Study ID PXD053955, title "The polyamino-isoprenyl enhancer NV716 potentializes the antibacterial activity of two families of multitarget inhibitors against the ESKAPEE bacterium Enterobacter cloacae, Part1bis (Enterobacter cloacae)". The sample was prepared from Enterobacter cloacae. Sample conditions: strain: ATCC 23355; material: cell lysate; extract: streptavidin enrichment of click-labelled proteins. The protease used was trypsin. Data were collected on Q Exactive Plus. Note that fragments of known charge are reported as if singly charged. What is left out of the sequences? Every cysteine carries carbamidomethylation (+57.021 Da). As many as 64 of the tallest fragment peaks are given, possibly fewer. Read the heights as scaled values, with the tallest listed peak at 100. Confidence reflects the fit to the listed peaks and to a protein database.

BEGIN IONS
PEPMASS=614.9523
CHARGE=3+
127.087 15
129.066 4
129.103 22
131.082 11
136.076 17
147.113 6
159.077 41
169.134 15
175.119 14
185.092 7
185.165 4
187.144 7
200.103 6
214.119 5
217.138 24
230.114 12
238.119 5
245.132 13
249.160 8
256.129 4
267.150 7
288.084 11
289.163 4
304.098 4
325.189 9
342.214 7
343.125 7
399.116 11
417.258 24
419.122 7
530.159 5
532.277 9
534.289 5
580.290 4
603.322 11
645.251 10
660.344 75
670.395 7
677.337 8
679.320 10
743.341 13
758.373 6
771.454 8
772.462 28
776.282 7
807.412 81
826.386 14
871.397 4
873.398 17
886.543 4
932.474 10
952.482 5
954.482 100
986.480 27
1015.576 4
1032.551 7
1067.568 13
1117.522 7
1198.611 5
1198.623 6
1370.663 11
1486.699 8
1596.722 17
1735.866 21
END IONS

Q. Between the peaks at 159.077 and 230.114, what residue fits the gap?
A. With a residue mass of 71.037, alanine (A) matches the gap of 71.037.

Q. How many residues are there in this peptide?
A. Its length is 17 residues.

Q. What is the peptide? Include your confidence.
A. TGAQDGDMIFFGADNRK 99%

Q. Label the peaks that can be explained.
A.
mz,ion
129.066,internal GA
129.103,y1-H2O
131.082,a2
147.113,y1
159.077,b2
200.103,internal AQ
217.138,internal MI-CO
230.114,b3
245.132,internal MI
288.084,internal DGD
304.098,internal GDM
417.258,y3
419.122,internal DGDM
532.277,y4
534.289,y9^2
603.322,y5
645.251,b7
660.344,y6
743.341,y13^2
776.282,b8
807.412,y7
871.397,y16^2
954.482,y8
1067.568,y9
1198.611,y10
1370.663,y12
1596.722,y14-NH3

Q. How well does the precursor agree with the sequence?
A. -0.9 ppm, based on a calculated m/z of 614.9528.